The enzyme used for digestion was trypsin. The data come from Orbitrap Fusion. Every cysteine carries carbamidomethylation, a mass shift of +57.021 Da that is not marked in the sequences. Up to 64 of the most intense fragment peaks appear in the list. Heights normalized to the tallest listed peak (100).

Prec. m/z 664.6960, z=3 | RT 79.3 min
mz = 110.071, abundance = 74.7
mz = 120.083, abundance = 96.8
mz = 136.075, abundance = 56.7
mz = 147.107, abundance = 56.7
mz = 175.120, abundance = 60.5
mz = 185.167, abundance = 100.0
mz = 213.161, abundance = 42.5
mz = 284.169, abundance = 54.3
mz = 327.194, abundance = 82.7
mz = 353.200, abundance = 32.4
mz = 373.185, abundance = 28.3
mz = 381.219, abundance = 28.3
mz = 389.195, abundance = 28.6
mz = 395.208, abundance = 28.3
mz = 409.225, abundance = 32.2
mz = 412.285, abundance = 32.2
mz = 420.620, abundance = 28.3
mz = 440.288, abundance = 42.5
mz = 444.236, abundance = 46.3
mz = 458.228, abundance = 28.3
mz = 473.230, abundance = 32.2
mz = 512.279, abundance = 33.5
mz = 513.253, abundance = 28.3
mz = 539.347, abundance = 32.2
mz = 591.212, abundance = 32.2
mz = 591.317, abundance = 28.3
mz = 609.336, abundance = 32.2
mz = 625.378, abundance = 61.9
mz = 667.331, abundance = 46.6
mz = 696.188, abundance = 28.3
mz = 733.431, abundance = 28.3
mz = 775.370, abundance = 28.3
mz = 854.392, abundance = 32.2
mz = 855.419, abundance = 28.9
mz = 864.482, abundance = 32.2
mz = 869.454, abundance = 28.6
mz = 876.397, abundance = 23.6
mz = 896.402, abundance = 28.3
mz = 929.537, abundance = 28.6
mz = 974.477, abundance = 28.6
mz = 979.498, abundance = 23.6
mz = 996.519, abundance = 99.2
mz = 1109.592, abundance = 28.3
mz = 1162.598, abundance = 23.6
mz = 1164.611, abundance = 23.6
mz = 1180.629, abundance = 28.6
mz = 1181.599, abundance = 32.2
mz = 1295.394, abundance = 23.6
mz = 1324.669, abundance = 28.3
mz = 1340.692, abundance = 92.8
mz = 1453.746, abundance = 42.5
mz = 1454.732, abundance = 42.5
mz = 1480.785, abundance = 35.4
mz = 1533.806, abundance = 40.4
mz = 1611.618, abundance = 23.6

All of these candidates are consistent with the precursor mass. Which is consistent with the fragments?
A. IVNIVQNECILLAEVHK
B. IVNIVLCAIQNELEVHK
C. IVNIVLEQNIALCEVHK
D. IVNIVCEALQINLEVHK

IVNIVLCAIQNELEVHK, choice B.

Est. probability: 99%
Labelled peaks: H immonium at 110.071, a2 at 185.167, b2 at 213.161, y2 at 284.169, b4 at 440.288, y4 at 512.279, b5 at 539.347, y5 at 625.378, y8-NH3 at 979.498, y8 at 996.519, y9 at 1109.592, y10 at 1180.629, y12 at 1453.746